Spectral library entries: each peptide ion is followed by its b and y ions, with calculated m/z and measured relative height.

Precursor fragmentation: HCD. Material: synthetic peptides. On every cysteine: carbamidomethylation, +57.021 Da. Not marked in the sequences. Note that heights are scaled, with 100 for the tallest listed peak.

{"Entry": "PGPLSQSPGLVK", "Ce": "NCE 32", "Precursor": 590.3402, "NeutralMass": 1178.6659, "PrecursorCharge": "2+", "ms2": [[147.1128,64,"y(1)"],[155.0815,61,"b(2)"],[246.1812,22,"y(2)"],[252.1343,28,"b(3)"],[365.2183,18,"b(4)"],[452.2504,13,"b(5)"],[513.3031,70,"y(10) 2+"],[541.8138,19,"y(11) 2+"],[600.3715,29,"y(6)"],[667.3409,12,"b(7)"],[728.4301,22,"y(7)"],[815.4622,100,"y(8)"],[821.4152,14,"b(9)"],[928.5462,31,"y(9)"],[934.4993,17,"b(10)"],[1025.5990,15,"y(10)"],[1082.6205,35,"y(11)"]]}

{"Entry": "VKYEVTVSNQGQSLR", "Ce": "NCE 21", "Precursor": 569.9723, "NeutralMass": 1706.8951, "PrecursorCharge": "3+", "ms2": [[175.1190,10,"y(1)"],[228.1707,8,"b(2)"],[288.2030,4,"y(2)"],[344.6905,15,"y(6) 2+"],[360.7000,6,"b(6) 2+"],[375.2350,24,"y(3)"],[401.7119,16,"y(7) 2+"],[410.2342,10,"b(7) 2+"],[445.2279,37,"y(8) 2+"],[453.7502,9,"b(8) 2+"],[494.7621,13,"y(9) 2+"],[503.2936,20,"y(4)"],[510.7717,9,"b(9) 2+"],[520.2766,8,"b(4)"],[545.2860,20,"y(10) 2+"],[560.3151,100,"y(5)"],[574.8010,26,"b(10) 2+"],[594.8202,8,"y(11) 2+"],[603.3117,5,"b(11) 2+"],[619.3450,24,"b(5)"],[659.3415,4,"y(12) 2+"],[667.3409,8,"b(12) 2+"],[688.3737,28,"y(6)"],[720.3926,28,"b(6)"],[740.8732,9,"y(13) 2+"],[802.4166,18,"y(7)"],[819.4611,30,"b(7)"],[889.4486,31,"y(8)"],[906.4931,9,"b(8)"],[988.5170,4,"y(9)"],[1020.5360,9,"b(9)"]]}

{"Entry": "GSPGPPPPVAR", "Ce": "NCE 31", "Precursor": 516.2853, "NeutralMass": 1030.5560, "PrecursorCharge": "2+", "ms2": [[145.0608,1,"b(2)"],[175.1190,1,"y(1)"],[242.1135,1,"b(3)"],[246.1561,1,"y(2)"],[270.1686,5,"y(5) 2+"],[299.1350,4,"b(4)"],[318.6950,10,"y(6) 2+"],[367.2214,100,"y(7) 2+"],[395.7321,5,"y(8) 2+"],[396.1878,1,"b(5)"],[442.2773,1,"y(4)"],[444.2585,54,"y(9) 2+"],[487.7745,1,"y(10) 2+"],[539.3300,13,"y(5)"],[636.3828,33,"y(6)"],[733.4355,20,"y(7)"],[790.4570,22,"y(8)"],[887.5098,2,"y(9)"]]}

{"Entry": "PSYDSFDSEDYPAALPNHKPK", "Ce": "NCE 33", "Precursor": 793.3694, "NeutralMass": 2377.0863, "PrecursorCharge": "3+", "ms2": [[147.1128,21,"y(1)"],[185.0921,43,"b(2)"],[244.1656,56,"y(2)"],[348.1554,7,"b(3)"],[360.7112,18,"y(6) 2+"],[372.2605,14,"y(3)"],[452.7718,7,"y(8) 2+"],[463.1823,39,"b(4)"],[488.2903,8,"y(9) 2+"],[509.3195,8,"y(4)"],[536.8167,56,"y(10) 2+"],[550.2144,17,"b(5)"],[618.3484,7,"y(11) 2+"],[697.2828,9,"b(6)"],[720.4152,100,"y(6)"],[812.3098,22,"b(7)"],[833.4992,16,"y(7)"],[841.4127,6,"y(15) 2+"],[904.5363,23,"y(8)"],[975.5734,23,"y(9)"],[1028.3844,8,"b(9)"],[1072.6262,73,"y(10)"],[1143.4113,53,"b(10)"],[1235.6896,10,"y(11)"],[1306.4746,14,"b(11)"],[1350.7164,9,"y(12)"]]}

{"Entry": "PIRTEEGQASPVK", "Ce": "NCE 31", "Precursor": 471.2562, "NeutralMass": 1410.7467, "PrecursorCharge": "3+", "ms2": [[147.1128,71,"y(1)"],[172.1206,2,"y(3) 2+"],[184.1263,3,"b(3) 2+"],[211.1441,9,"b(2)"],[215.6366,3,"y(4) 2+"],[234.6501,5,"b(4) 2+"],[246.1812,10,"y(2)"],[251.1552,2,"y(5) 2+"],[299.1714,27,"b(5) 2+"],[315.1845,3,"y(6) 2+"],[343.2340,74,"y(3)"],[343.6952,3,"y(7) 2+"],[363.6927,55,"b(6) 2+"],[367.2452,8,"b(3)"],[392.2034,26,"b(7) 2+"],[430.2660,51,"y(4)"],[456.2327,63,"b(8) 2+"],[468.2929,4,"b(4)"],[491.7513,34,"b(9) 2+"],[501.3031,97,"y(5)"],[535.2673,23,"b(10) 2+"],[583.7936,9,"b(11) 2+"],[597.3355,27,"b(5)"],[601.3122,60,"y(11) 2+"],[633.3279,3,"b(12) 2+"],[657.8542,100,"y(12) 2+"],[686.3832,36,"y(7)"],[726.3781,29,"b(6)"],[783.3995,43,"b(7)"],[815.4258,10,"y(8)"],[911.4581,16,"b(8)"],[944.4683,2,"y(9)"],[982.4952,6,"b(9)"],[1069.5272,9,"b(10)"]]}

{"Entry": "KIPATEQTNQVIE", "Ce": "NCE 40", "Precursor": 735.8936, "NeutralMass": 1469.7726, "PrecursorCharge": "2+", "ms2": [[148.0604,82,"y(1)"],[242.1863,74,"b(2)"],[261.1445,100,"y(2)"],[339.2391,5,"b(3)"],[410.2762,10,"b(4)"],[435.2400,6,"b(8) 2+"],[511.3239,10,"b(5)"],[640.3665,14,"b(6)"],[768.4250,25,"b(7)"],[869.4727,19,"b(8)"],[983.5156,30,"b(9)"],[1111.5742,30,"b(10)"]]}

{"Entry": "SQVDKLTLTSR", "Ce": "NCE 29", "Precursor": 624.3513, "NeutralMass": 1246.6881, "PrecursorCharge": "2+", "ms2": [[175.1190,7,"y(1)"],[216.0979,100,"b(2)"],[262.1510,3,"y(2)"],[315.1663,15,"b(3)"],[363.1987,10,"y(3)"],[409.7584,7,"y(7) 2+"],[430.1932,9,"b(4)"],[467.2718,6,"y(8) 2+"],[476.2827,12,"y(4)"],[516.8060,30,"y(9) 2+"],[558.2882,4,"b(5)"],[577.3304,47,"y(5)"],[580.8353,7,"y(10) 2+"],[671.3723,12,"b(6)"],[690.4145,52,"y(6)"],[772.4199,3,"b(7)"],[818.5094,32,"y(7)"],[885.5040,3,"b(8)"],[933.5364,65,"y(8)"],[1032.6047,50,"y(9)"]]}

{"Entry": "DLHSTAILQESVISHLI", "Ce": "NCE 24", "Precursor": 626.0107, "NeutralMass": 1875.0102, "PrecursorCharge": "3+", "ms2": [[132.1019,12,"y(1)"],[245.1860,10,"y(2)"],[382.2449,17,"y(3)"],[426.2347,29,"b(8) 2+"],[469.2769,34,"y(4)"],[490.2640,20,"b(9) 2+"],[513.2849,17,"y(9) 2+"],[554.7853,26,"b(10) 2+"],[569.8270,9,"y(10) 2+"],[582.3610,64,"y(5)"],[625.2940,10,"b(6)"],[681.4294,28,"y(6)"],[738.3781,100,"b(7)"],[768.4614,58,"y(7)"],[816.4230,11,"b(15) 2+"],[851.4622,52,"b(8)"],[872.9650,14,"b(16) 2+"],[897.5040,44,"y(8)"],[979.5208,17,"b(9)"],[1025.5626,10,"y(9)"]]}

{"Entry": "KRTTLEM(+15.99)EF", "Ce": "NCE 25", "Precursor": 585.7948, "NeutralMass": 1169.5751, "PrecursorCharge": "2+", "ms2": [[166.0863,10,"y(1)"],[285.2033,3,"b(2)"],[295.1288,6,"y(2)"],[365.2163,2,"b(6) 2+"],[438.7340,21,"b(7) 2+"],[442.1642,16,"y(3)"],[487.2987,3,"b(4)"],[503.2553,100,"b(8) 2+"],[571.2068,3,"y(4)"],[600.3828,16,"b(5)"],[684.2909,1,"y(5)"],[729.4254,28,"b(6)"],[876.4608,24,"b(7)"],[886.3863,2,"y(7)"],[1005.5034,9,"b(8)"],[1042.4874,4,"y(8)"]]}